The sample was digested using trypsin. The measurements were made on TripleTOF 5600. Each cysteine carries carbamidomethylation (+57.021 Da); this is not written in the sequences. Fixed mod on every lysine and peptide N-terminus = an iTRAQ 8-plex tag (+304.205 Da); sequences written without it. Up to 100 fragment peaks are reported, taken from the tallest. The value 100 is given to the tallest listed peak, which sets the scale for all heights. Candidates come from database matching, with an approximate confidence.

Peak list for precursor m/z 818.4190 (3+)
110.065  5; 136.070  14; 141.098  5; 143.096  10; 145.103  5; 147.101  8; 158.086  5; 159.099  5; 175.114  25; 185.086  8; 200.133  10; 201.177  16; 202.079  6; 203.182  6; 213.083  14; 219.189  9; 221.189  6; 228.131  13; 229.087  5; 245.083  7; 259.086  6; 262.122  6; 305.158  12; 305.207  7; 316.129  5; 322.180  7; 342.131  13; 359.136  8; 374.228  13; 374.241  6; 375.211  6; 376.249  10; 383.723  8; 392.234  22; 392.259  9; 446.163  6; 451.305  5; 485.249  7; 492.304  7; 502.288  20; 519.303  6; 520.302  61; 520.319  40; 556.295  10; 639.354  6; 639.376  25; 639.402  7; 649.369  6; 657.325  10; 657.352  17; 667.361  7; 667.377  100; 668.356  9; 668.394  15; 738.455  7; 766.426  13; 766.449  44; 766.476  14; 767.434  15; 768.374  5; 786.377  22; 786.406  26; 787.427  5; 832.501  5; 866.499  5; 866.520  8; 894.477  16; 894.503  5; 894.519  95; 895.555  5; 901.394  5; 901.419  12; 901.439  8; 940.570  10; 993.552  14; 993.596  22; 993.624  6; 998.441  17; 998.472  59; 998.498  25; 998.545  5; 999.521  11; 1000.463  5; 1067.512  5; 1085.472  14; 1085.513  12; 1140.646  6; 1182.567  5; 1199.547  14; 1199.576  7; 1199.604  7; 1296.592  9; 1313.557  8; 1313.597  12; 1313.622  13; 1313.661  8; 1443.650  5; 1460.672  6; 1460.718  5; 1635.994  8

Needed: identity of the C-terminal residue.
R, that is, arginine.

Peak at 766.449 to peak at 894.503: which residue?
The distance between the peaks is 128.054, which fits the residue mass of glutamine (Q), 128.059.

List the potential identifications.
* SQFVQVFNNSPDETAYFR: 0.99

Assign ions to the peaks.
y2-NH3	305.158
int. PDE	342.131
y3	485.249
a2	492.304
b2-H2O	502.288
b2	520.302
y4	556.295
a3	639.376
b3-H2O	649.369
y5	657.325
b3	667.377
b4	766.449
y6-H2O	768.374
y6	786.377
b5	894.503
y7	901.394
b6	993.552
y8	998.472
y9	1085.472
b7	1140.646
y10	1199.547
y11	1313.557
y12	1460.672